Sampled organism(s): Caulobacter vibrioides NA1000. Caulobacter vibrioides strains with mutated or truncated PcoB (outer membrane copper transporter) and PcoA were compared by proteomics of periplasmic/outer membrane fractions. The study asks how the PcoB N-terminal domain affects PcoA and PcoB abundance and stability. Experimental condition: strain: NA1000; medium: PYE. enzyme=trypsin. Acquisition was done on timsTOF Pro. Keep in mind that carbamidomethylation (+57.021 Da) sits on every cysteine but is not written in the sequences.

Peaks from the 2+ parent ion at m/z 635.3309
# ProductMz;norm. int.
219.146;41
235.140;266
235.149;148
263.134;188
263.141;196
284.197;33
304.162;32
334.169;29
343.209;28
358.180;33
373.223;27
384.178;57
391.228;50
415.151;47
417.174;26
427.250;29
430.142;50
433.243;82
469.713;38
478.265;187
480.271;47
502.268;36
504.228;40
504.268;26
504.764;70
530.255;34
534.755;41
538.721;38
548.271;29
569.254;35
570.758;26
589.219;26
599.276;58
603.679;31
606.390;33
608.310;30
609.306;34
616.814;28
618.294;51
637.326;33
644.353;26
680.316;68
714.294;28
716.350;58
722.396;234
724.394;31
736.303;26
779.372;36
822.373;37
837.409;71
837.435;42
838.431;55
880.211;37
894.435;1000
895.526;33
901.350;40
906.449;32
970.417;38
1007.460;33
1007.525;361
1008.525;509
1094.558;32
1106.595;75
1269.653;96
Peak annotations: y3 391.23 | y4 478.27 | y6 722.40 | y7 837.41 | y8 894.44 | y9 1007.53 | y9²⁺ 504.27 | y10 1106.60 | b2 263.14 | b4 433.24 | b5 548.27 | y3-H2O 373.22 | b5-H2O 530.26 | a2 235.14 | precursor 1269.65
Interpretation: YVIGDMISPFK
Reliability: firm, 99%
PTMs: none
Calculated monoisotopic mass: 1268.6475 Da
Matched intensity: 51%
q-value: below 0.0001
Source protein: HD family metal-dependent phosphohydrolase (CCNA_03892, A0A0H3ICY6)
Cleavage: one end was not made by the enzyme